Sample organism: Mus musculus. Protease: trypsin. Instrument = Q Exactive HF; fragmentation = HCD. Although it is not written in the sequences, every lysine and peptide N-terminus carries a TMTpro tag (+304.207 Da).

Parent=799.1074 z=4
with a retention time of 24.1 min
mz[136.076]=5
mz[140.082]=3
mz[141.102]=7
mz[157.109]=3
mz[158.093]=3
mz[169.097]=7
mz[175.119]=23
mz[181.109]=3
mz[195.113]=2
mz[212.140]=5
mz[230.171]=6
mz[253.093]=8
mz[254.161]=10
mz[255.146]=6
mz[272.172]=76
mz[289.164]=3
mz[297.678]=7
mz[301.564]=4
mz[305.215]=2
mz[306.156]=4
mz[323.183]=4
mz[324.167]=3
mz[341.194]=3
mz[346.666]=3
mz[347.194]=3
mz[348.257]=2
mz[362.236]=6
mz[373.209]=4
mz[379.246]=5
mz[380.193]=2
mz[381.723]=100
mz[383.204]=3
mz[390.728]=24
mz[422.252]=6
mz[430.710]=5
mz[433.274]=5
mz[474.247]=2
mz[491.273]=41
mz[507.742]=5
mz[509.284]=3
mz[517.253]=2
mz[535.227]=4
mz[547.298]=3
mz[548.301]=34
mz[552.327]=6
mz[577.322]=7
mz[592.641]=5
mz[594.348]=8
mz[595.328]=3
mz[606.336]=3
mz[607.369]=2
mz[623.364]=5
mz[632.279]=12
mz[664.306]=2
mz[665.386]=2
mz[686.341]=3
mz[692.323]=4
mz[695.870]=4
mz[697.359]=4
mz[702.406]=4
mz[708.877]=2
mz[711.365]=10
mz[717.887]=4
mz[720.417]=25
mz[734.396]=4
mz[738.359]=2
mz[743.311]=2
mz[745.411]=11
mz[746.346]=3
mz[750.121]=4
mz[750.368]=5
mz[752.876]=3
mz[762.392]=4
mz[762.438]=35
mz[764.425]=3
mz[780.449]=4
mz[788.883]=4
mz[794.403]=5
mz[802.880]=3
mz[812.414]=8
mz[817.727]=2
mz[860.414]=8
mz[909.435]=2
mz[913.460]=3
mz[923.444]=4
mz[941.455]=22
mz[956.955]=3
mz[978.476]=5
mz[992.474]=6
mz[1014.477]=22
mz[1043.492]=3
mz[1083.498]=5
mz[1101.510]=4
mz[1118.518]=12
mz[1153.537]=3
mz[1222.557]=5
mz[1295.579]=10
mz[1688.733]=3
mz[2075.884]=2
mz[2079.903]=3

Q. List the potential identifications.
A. GADYTEPDS(+79.97)PREPPGGAHDPAPRS(+79.97)PR (confidence 99%)

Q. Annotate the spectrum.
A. y1 at 175.119, y2 at 272.172, y5 at 692.323, y5++ at 346.666, y7 at 860.414, y7++ at 430.710, y14++ at 746.346, b1 at 362.236, b2 at 433.274, b3 at 548.301, b4 at 711.365, b5 at 812.414, b6 at 941.455, b8 at 1153.537, y1-H2O at 157.109, y1-NH3 at 158.093, y2-H2O at 254.161, y2-NH3 at 255.146, y3-H3PO4 at 341.194, y5-H3PO4 at 594.348, y5-H3PO4++ at 297.678, y6-H3PO4 at 665.386, y7-H3PO4 at 762.438, y7-H3PO4++ at 381.723, y14-H3PO4++ at 697.359, b5-H2O at 794.403, b6-H2O at 923.444, b9-H3PO4 at 1222.557, b11-H3PO4++ at 738.359, b12-H3PO4++ at 802.880, b16-H3PO4++ at 956.955, b17-H3PO4++ at 992.474, b19-H3PO4++ at 1118.518, a6 at 913.460, int. PA-CO at 141.102, int. PA at 169.097, int. PP at 195.113, int. HD at 253.093, int. PPGGA at 380.193, int. PRE at 383.204, int. PAPR at 422.252, int. PPGGAH at 517.253, int. PGGAHD at 535.227, imm(Y) at 136.076, cleaved tag at 305.215

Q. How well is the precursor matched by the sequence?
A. The calculated m/z is 799.1070, so the error is +0.5 ppm.

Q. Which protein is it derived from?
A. Voltage-dependent P/Q-type calcium channel subunit alpha-1A (Cacna1a, P97445), residues 2295 to 2320.

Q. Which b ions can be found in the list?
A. b1, b2, b3, b4, b5, b6 and b8.